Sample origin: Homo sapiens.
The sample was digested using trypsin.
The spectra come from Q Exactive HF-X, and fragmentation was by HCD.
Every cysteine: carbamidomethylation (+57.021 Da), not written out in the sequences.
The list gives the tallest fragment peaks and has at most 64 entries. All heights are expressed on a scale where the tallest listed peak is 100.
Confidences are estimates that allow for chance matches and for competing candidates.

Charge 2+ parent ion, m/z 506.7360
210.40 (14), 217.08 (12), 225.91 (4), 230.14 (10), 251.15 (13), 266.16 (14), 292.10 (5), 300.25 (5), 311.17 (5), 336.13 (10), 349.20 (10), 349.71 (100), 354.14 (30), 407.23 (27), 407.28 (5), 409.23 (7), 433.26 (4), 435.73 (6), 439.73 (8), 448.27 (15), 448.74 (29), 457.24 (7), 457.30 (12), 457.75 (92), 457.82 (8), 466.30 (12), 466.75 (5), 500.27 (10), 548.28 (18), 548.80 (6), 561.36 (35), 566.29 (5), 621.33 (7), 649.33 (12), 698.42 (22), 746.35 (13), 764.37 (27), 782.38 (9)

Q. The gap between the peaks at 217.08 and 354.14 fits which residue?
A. The gap amounts to 137.06; the matching residue is histidine (H) at residue mass 137.06.

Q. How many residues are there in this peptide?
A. Length: 8 residues.

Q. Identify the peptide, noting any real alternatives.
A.
* TDHLS[Phospho]LDK[Label:2H(4)] 99%

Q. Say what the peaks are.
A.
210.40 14 none
217.08 12 b2
225.91 4 none
230.14 10 none
251.15 13 int. HL
266.16 14 y2
292.10 5 none
300.25 5 none
311.17 5 none
336.13 10 b3-H2O
349.20 10 none
349.71 100 y6-H3PO4^2
354.14 30 b3
407.23 27 y7-H3PO4^2
407.28 5 none
409.23 7 none
433.26 4 none
435.73 6 none
439.73 8 none
448.27 15 y4-H3PO4
448.74 29 none
457.24 7 none
457.30 12 none
457.75 92 precursor-H3PO4^2
457.82 8 none
466.30 12 none
466.75 5 none
500.27 10 none
548.28 18 none
548.80 6 none
561.36 35 y5-H3PO4
566.29 5 none
621.33 7 none
649.33 12 b6-H3PO4
698.42 22 y6-H3PO4
746.35 13 none
764.37 27 b7-H3PO4
782.38 9 none

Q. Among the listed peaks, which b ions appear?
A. b2 and b3.

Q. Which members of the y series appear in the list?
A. y2.

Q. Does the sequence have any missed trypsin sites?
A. Zero.

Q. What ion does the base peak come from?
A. For m/z 349.71, the assignment is y6-H3PO4^2: the last 6 residues (HLSLDK), charge 2+ after loss of phosphoric acid.